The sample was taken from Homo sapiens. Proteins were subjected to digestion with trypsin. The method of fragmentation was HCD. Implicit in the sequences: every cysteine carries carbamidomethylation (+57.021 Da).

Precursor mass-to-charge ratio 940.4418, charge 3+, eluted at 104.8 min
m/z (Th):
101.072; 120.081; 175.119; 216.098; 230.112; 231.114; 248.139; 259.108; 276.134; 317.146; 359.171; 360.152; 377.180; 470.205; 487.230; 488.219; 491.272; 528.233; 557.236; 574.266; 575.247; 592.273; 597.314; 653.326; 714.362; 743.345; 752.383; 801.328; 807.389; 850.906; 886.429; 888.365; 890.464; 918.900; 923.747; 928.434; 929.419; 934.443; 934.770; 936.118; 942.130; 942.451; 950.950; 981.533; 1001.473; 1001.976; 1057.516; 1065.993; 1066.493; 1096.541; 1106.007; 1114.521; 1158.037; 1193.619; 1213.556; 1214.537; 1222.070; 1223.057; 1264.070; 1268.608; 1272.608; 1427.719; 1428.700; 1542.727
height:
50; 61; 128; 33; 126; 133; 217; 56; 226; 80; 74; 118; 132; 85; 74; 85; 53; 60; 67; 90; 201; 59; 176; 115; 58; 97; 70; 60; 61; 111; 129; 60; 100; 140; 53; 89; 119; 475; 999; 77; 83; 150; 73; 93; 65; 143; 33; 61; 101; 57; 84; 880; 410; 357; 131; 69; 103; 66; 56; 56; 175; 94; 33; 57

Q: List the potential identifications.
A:
- QFTQSPETEASADSFPDTKVTYVDR 0.99

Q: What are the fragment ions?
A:
- 175.12: y1
- 653.33: y5
- 981.53: y8
- 491.27: y8(2+)
- 1193.62: y10
- 597.31: y10(2+)
- 1427.72: y12
- 714.36: y12(2+)
- 807.39: y14(2+)
- 850.91: y15(2+)
- 886.43: y16(2+)
- 950.95: y17(2+)
- 1001.47: y18(2+)
- 1065.99: y19(2+)
- 1114.52: y20(2+)
- 1158.04: y21(2+)
- 1222.07: y22(2+)
- 276.13: b2
- 377.18: b3
- 592.27: b5
- 1106.01: y20-17(2+)
- 1213.56: y22-17(2+)
- 1264.07: y23-17(2+)
- 259.11: b2-17
- 359.17: b3-18
- 360.15: b3-17
- 487.23: b4-18
- 488.22: b4-17
- 574.27: b5-18
- 575.25: b5-17
- 101.07: a1
- 248.14: a2
- 934.44: prec-18(3+)
- 934.77: prec-17(3+)
- 216.10: int QS
- 230.11: int TQ
- 317.15: int TQS
- 528.23: int PETEA
- 120.08: F immonium
- 1001.98: y18(2+)+i
- 1066.49: y19(2+)+i

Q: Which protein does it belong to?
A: Synemin (SYNM, O15061), residues 649 to 673.

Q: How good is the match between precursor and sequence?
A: Against the calculated m/z of 940.4384, the error is +3.6 ppm.

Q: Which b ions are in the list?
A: b2, b3 and b5.